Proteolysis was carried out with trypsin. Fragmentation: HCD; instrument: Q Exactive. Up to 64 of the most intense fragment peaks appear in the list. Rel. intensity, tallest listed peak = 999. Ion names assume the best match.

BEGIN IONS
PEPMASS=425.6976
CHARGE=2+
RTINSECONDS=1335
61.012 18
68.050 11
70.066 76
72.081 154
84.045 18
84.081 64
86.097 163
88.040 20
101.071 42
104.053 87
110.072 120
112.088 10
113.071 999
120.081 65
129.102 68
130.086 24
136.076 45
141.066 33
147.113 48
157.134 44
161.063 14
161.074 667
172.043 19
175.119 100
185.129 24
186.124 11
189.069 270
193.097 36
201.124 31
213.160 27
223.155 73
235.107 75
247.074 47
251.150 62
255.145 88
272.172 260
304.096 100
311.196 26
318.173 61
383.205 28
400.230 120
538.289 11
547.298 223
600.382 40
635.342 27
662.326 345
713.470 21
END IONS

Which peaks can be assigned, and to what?
- y1, 175.12
- y2, 272.17
- y3, 400.23
- y4, 547.30
- y5, 662.33
- b2, 189.07
- b3, 304.10
- y2-NH3, 255.15
- y3-NH3, 383.21
- a2, 161.07
- int. MD, 247.07
- P immonium, 70.07
- Q-NH3 immonium, 84.05
- D immonium, 88.04
- Q immonium, 101.07
- M immonium, 104.05
- R-NH3 immonium, 112.09
- F immonium, 120.08

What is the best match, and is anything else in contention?
#1 GMDFQPR: 99%

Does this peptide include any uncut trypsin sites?
No missed sites.

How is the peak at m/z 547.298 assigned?
What appears at m/z 547.298 is y4, namely the last 4 residues (FQPR), charge 1+.

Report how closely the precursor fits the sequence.
Theoretical m/z = 425.6974, thus error = +0.4 ppm.